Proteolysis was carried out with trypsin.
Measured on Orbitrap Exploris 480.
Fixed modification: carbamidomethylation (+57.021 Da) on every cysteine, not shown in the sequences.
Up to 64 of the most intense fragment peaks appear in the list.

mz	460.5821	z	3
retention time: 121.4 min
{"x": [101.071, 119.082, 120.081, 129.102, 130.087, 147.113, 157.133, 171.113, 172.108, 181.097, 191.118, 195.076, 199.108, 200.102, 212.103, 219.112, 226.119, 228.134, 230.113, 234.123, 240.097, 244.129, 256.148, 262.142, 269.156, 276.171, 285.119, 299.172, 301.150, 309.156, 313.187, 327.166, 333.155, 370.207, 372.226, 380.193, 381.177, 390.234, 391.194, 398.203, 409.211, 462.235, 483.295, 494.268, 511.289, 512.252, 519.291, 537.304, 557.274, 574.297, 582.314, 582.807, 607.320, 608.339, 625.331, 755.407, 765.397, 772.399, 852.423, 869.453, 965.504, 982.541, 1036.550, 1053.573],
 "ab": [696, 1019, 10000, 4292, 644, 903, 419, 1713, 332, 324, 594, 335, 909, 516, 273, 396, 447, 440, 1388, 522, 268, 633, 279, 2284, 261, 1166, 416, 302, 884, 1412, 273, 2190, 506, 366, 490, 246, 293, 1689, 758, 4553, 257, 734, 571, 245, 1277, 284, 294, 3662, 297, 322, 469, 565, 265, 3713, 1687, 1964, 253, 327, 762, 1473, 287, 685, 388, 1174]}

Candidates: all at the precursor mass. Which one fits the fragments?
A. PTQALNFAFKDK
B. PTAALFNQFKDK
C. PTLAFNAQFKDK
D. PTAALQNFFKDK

PTQALNFAFKDK, labeled A. Matched ions (b and y): 16 for A, 6 for B, 6 for C and 7 for D.

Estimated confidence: 99%
Fragment annotation: y1 +K = 147.11 | y2 +D = 262.14 | y3 +K = 390.23 | y4 +F = 537.30 | y4++ = 269.16 | y5 +A = 608.34 | y6 +F = 755.41 | y7 +N = 869.45 | y8 +L = 982.54 | y9 +A = 1053.57 | b2 +PT = 199.11 | b3 +Q = 327.17 | b4 +A = 398.20 | b5 +L = 511.29 | b6 +N = 625.33 | b7 +F = 772.40 | y1-H2O = 129.10 | y1-NH3 = 130.09 | y2-H2O = 244.13 | y3-H2O = 372.23 | y4-H2O = 519.29 | y7-NH3 = 852.42 | y8-NH3 = 965.50 | y9-NH3 = 1036.55 | y10-H2O++ = 582.31 | y10-NH3++ = 582.81 | b2-H2O = 181.10 | b3-H2O = 309.16 | b4-H2O = 380.19 | b4-NH3 = 381.18 | b6-H2O = 607.32 | a2 = 171.11 | a3 = 299.17 | a4 = 370.21 | a5 = 483.30 | internal-QA-CO = 172.11 | internal-FA-CO = 191.12 | internal-QA = 200.10 | internal-TQ-H2O = 212.10 | internal-FA = 219.11 | internal-LN = 228.13 | internal-TQ = 230.11 | internal-FK = 276.17 | internal-TQA = 301.15 | internal-QAL = 313.19 | internal-NFA = 333.16 | internal-AFKD = 462.24 | imm Q = 101.07 | imm F = 120.08